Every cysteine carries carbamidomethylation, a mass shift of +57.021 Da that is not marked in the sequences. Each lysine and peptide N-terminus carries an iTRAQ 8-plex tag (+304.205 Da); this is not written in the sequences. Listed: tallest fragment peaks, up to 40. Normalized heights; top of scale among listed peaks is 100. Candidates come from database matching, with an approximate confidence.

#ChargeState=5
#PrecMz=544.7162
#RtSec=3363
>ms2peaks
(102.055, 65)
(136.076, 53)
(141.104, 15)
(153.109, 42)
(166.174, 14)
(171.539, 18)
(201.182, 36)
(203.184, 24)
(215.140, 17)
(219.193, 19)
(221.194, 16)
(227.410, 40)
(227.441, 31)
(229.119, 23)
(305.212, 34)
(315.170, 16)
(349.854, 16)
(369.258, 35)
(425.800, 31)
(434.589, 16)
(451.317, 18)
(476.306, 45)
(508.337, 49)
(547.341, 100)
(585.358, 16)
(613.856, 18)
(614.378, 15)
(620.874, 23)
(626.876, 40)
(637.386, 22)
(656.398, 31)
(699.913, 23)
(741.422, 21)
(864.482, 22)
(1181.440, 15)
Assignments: y1 451.317, y2 508.337, y3 637.386, b1^2+ 369.258, b2^2+ 425.800, b4^2+ 547.341, b5^2+ 620.874, b6^2+ 656.398, b7^2+ 699.913, b10^2+ 864.482, b8-H2O^2+ 741.422, imm E 102.055, intact tag 305.212
First choice: KLQDFASTVELLEEGK (confidence 99%)
Intensity explained: 47% | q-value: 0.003 | Protein match: Myosin-11 (MYH11, A0A452E5B5) | Residues: 1379-1394

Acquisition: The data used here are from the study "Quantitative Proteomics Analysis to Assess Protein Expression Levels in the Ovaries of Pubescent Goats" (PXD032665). Sample origin: Capra hircus. Conditions of this sample: strain: Anhui white goat; material: ovary; itraq mix: prepubertal and pubertal ovaries. Protease: trypsin. Source instrument: Q Exactive HF.